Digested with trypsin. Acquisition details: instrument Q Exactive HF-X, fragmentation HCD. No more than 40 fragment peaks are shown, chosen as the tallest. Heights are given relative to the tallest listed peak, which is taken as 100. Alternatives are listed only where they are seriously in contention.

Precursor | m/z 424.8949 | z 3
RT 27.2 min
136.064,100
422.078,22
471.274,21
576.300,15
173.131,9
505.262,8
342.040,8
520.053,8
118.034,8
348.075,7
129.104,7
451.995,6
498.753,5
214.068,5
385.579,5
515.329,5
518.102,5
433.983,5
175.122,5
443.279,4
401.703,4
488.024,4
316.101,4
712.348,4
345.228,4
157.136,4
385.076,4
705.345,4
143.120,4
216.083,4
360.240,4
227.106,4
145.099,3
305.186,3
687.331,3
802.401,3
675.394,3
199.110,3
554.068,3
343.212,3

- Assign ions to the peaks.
  175.122 y1 +R, 345.228 y3 +GL, 505.262 y4 +C(+57.02), 576.300 y5 +A, 705.345 y6 +E, 802.401 y7 +P, 401.703 y7 2+, 343.212 b3 +RVS, 471.274 b4 +Q, 687.331 y6-H2O, 443.279 a4

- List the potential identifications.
  RVSQPEAC(+57.02)GLR (very high, 98%)

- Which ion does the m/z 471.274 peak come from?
  At m/z 471.274: b4, corresponding to the first 4 residues (RVSQ), charge 1+.